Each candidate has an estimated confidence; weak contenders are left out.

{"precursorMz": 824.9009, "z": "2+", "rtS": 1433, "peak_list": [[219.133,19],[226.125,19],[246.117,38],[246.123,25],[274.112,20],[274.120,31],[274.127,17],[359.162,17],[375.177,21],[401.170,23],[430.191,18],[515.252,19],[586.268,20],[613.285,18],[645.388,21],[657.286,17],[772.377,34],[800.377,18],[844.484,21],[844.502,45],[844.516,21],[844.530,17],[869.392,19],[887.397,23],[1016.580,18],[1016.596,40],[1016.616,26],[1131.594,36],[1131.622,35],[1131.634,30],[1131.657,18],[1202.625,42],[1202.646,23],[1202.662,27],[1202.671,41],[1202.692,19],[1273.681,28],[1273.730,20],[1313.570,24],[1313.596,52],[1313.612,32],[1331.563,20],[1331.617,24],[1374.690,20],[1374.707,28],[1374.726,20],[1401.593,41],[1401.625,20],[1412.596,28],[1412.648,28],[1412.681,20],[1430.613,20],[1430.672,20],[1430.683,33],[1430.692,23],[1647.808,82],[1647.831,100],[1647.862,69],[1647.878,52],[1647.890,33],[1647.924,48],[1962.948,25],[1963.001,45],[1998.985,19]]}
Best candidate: DKDGVADVSIEDSVIS [0.90]
Molecular formula: C68H113N17O30
Monoisotopic mass: 1647.7839 Da
Precursor error: +2.0 ppm
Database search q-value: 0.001
Organism: Homo sapiens
Observed mass: 1647.787 Da
Ion assignments: y2 219.13 | b3 359.16 | b5 515.25 | b13-H2O 2+ 657.29 | b15 2+ 772.38 | b8 800.38 | b9-H2O 869.39 | b9 887.40 | b13-H2O 1313.60 | b13 1331.62 | b14-H2O 1412.65 | b14 1430.67

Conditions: Sample species: Homo sapiens. Sample conditions: run type: fraction series; strain: IHW09052; material: HLA-homozygous B lymphoblastoid cells; medium: RPMI with 15% fetal bovine serum and sodium pyruvate; extract: HLA-DQ-bound peptides (SPVL3 antibody affinity eluate); fraction: RP-HPLC fraction 21. The experiment did not involve protease digestion of the sample. Which instrument? TripleTOF 5600.